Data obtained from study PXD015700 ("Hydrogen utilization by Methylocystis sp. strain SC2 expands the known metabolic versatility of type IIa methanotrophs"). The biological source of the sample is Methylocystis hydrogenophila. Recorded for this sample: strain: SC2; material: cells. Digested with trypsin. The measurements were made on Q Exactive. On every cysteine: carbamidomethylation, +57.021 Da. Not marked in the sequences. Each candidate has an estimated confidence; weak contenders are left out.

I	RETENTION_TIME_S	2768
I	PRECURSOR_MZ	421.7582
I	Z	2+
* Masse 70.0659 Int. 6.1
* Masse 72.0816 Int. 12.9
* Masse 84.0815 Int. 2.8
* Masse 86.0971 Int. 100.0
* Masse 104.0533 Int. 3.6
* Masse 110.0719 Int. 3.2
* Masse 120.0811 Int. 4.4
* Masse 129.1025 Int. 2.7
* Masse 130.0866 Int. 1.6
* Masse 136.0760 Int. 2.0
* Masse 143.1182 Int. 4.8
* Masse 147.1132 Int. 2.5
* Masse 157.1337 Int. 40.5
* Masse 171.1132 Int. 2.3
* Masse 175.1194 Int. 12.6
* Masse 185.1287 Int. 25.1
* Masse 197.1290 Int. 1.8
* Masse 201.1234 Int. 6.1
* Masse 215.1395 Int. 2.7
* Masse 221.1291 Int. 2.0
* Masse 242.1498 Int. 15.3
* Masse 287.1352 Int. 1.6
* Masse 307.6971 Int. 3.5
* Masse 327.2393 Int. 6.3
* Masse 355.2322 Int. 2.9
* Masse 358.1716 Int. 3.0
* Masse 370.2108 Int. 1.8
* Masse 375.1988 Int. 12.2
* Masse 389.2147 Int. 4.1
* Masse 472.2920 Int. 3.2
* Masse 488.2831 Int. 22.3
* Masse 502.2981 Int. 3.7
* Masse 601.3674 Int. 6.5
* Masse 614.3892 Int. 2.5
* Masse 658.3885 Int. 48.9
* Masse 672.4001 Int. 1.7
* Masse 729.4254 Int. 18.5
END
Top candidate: LAGLIAER
Certainty: leaning, 75%
Next best: LAGILAER, doubtful, 20%
Mass alone cannot separate the I and L versions.
Measured neutral mass: 841.502 Da
Peak labels for the leading candidate: imm. L/I 86.10, int(GL-CO) 143.12, a2 157.13, int(GL) 171.11, y1 175.12, b2 185.13, b3 242.15, y2-NH3 287.14, a4 327.24, b4 355.23, y3-NH3 358.17, y3 375.20, y4 488.28, y5 601.37, y6 658.39, y7 729.43